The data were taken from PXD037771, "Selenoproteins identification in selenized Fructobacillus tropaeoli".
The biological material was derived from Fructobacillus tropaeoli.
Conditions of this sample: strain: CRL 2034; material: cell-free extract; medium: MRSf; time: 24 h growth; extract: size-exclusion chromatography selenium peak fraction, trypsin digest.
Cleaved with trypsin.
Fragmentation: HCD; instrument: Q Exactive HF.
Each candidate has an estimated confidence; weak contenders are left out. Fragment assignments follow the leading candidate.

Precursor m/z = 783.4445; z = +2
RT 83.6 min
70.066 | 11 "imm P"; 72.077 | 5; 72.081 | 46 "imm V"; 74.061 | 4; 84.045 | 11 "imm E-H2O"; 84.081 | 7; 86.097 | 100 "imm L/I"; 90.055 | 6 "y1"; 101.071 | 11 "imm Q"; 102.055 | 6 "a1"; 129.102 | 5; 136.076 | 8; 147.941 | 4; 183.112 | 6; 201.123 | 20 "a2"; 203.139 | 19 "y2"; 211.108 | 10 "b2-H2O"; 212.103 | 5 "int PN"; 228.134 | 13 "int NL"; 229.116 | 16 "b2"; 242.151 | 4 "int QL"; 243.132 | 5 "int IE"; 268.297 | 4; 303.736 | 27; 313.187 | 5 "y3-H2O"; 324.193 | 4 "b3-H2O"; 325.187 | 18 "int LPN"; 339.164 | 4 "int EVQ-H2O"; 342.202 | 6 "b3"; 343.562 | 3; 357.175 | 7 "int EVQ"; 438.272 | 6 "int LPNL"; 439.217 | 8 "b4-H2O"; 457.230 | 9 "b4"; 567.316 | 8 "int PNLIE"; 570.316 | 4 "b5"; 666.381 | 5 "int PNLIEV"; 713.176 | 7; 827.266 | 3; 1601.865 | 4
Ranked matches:
  EVLDLPNLIEVQLA [0.85]
Precursor mass error: +2.1 ppm; Matched intensity: 81%; Source protein: DNA-directed RNA polymerase subunit beta (rpoB, A0A3F3HHE0); Organism: Fructobacillus tropaeoli; Precursor neutral mass: 1564.874 Da; Order not fixed by the main ion series: E1-V2, P6-Q12